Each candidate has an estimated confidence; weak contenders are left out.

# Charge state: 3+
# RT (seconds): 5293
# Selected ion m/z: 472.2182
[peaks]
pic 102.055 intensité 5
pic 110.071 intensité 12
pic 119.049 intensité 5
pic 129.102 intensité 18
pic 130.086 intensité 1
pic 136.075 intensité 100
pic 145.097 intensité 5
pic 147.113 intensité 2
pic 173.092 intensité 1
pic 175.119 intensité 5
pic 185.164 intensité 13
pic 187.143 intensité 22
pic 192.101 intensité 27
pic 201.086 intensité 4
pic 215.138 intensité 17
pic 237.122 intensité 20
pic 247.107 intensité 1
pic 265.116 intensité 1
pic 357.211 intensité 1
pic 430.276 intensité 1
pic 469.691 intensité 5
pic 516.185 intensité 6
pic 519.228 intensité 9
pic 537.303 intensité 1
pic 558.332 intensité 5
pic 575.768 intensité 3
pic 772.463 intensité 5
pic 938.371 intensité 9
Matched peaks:
* 516.185 = y4
* 938.371 = y8
* 469.691 = y8++
* 519.228 = y9++
* 575.768 = y10++
* 265.116 = b2
* 201.086 = y2-H2O
* 247.107 = b2-H2O
* 237.122 = a2
* 187.143 = int. TL-CO
* 215.138 = int. TL
* 102.055 = Imm-E
* 110.071 = Imm-H
* 136.075 = Imm-Y
Putative peptide: YTLVDGHIC(+57.02)HEA
Confidence in the match: 0.90
Other possibilities: none
Mods: carbamidomethylation on C9
Formula: C61H91N17O20S
Theoretical neutral mass: 1413.6347 Da
Share of listed intensity explained: 70%
Bonds covered: 4 of 11
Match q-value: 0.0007
Source protein: Dihydroorotase-like protein (pyrC', Q88D29)
Residues: 412-423
Residues whose order the peaks leave open: Y1-T2, D5-I8, C9-A12

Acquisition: The biological source of the sample is Pseudomonas putida KT2440. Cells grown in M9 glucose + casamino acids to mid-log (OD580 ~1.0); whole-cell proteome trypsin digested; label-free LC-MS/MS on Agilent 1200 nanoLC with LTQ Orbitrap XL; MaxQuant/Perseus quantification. The sample: strain: PaW85 (KT2440 isogenic); material: whole cells; genotype: truA deletion; medium: M9 glucose + casamino acids; time: mid-log phase. For digestion, trypsin was used. Measurements were performed with LTQ Orbitrap XL as the instrument.